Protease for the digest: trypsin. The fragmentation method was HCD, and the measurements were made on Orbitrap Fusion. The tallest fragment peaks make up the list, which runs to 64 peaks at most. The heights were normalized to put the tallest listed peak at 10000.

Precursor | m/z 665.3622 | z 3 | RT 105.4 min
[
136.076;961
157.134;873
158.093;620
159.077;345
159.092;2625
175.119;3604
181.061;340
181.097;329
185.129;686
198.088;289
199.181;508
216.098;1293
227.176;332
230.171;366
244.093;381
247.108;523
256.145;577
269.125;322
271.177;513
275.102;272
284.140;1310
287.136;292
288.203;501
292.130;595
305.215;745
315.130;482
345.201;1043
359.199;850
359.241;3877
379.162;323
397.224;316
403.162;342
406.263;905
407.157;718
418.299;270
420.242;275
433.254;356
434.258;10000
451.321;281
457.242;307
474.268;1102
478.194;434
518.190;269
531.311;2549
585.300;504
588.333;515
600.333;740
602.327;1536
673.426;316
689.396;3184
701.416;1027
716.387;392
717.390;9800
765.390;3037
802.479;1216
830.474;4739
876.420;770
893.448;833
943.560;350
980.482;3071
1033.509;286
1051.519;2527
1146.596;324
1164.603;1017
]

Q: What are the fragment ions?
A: {"175.119": "y(1)", "288.203": "y(2)", "359.241": "y(3)", "474.268": "y(4)", "602.327": "y(5)", "765.390": "y(6)", "893.448": "y(7)", "980.482": "y(8)", "1051.519": "y(9)", "1164.603": "y(10)", "434.258": "b(1)", "531.311": "b(2)", "717.390": "b(3)", "830.474": "b(4)", "943.560": "b(5)", "158.093": "y(1)-NH3", "271.177": "y(2)-NH3", "457.242": "y(4)-NH3", "585.300": "y(5)-NH3", "876.420": "y(7)-NH3", "1033.509": "y(9)-H2O", "1146.596": "y(10)-H2O", "406.263": "a(1)", "689.396": "a(3)", "802.479": "a(4)", "157.134": "int LA-CO", "159.077": "int AS", "185.129": "int LA", "198.088": "int SQ-H2O", "199.181": "int LL-CO", "216.098": "int SQ", "227.176": "int LL", "244.093": "int QD", "256.145": "int PW-CO", "269.125": "int ASQ-H2O", "284.140": "int PW", "287.136": "int ASQ", "292.130": "int QY", "315.130": "int QDA", "379.162": "int SQY", "397.224": "int PWL", "407.157": "int YQD", "478.194": "int YQDA", "136.076": "imm. Y", "159.092": "imm. W", "305.215": "cleaved tag"}

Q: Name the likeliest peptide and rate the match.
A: (+304.21)-EPWLLASQYQDAIR (99%)

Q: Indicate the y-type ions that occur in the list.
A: y1, y2, y3, y4, y5, y6, y7, y8, y9 and y10.

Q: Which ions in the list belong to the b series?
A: b1, b2, b3, b4 and b5.

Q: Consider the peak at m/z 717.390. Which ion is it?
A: The peak at m/z 717.390 is assigned to b(3), which represents the first 3 residues (EPW), charge 1+.

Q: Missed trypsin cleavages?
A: There are none.